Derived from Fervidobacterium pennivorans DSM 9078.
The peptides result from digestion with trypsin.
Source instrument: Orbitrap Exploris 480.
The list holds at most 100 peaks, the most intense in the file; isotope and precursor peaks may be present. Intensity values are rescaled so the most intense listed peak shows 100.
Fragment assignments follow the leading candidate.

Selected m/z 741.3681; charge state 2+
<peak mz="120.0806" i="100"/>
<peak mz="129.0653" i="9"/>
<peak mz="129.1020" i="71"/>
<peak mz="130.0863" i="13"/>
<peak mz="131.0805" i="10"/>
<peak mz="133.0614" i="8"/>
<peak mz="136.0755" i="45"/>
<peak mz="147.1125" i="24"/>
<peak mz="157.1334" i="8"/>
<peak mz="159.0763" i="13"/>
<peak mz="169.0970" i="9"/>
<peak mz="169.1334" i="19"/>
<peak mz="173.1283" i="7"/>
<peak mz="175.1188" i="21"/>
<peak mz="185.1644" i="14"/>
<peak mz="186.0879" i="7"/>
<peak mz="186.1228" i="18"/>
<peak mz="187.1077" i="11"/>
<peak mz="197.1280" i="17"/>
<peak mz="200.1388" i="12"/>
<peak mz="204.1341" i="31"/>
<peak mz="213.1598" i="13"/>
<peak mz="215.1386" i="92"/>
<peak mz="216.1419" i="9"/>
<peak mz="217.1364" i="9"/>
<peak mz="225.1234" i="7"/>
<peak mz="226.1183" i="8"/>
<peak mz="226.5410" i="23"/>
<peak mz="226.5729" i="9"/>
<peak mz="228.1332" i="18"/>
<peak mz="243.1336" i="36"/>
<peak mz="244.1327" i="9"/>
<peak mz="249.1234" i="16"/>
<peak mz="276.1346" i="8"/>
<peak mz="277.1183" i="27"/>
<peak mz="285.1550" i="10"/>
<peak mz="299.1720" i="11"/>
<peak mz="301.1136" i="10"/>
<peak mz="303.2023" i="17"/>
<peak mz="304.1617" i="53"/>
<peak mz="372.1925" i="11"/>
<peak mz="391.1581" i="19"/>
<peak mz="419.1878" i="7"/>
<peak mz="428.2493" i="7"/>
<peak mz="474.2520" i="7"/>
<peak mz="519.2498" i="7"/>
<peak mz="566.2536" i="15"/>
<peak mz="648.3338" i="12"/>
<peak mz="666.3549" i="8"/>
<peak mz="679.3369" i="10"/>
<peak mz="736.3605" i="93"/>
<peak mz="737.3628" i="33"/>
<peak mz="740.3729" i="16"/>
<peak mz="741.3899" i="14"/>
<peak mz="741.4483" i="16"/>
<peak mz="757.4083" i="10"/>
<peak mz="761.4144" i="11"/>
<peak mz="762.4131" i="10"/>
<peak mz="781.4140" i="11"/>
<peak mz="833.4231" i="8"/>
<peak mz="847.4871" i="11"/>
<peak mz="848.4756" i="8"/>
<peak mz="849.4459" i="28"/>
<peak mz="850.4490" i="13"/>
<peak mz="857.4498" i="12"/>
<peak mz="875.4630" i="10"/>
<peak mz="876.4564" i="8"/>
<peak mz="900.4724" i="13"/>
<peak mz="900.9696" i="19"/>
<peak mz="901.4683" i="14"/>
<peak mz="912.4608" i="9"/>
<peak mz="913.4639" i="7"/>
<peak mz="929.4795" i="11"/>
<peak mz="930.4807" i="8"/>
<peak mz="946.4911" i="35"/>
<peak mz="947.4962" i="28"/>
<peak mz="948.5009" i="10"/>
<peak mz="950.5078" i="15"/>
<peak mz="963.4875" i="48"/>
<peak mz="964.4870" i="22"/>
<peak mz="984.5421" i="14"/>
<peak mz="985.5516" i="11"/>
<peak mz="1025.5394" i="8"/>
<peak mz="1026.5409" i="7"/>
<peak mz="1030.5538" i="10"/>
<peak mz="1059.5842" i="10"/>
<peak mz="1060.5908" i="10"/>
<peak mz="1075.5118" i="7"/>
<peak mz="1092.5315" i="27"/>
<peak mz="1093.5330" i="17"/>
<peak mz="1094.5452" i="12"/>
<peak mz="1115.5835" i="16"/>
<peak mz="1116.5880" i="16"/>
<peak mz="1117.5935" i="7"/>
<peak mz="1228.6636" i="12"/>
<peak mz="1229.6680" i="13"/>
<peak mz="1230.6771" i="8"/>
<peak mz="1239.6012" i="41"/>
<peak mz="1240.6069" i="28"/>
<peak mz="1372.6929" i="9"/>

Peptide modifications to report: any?
None to report.

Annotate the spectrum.
175.1188 → y1 +R
304.1617 → y2 +E
419.1878 → y3 +D
566.2536 → y4 +F
679.3369 → y5 +L
736.3605 → y6 +G
849.4459 → y7 +I
963.4875 → y8 +N
1092.5315 → y9 +E
1239.6012 → y10 +F
243.1336 → b2 +EI
519.2498 → b4 +FE
1075.5118 → y9-NH3
225.1234 → b2-H2O
372.1925 → b3-H2O
215.1386 → a2
285.1550 → internal NIG
391.1581 → internal FEN
120.0806 → immonium F
216.1419 → a2 M+1
737.3628 → y6 M+1
850.4490 → y7 M+1
964.4870 → y8 M+1
1093.5330 → y9 M+1
1094.5452 → y9 M+2
1240.6069 → y10 M+1

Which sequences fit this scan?
EIFENIGLFDER (prob. 0.99)

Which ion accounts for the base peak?
The peak at m/z 120.0806 comes from immonium F, that is, the immonium ion of phenylalanine.

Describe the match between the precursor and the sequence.
+1.2 ppm, based on a calculated m/z of 741.3672.

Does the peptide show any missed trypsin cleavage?
No site was missed.

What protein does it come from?
Glycosyl transferase (Ferpe_0145, H9U9V5), residues 175 to 186.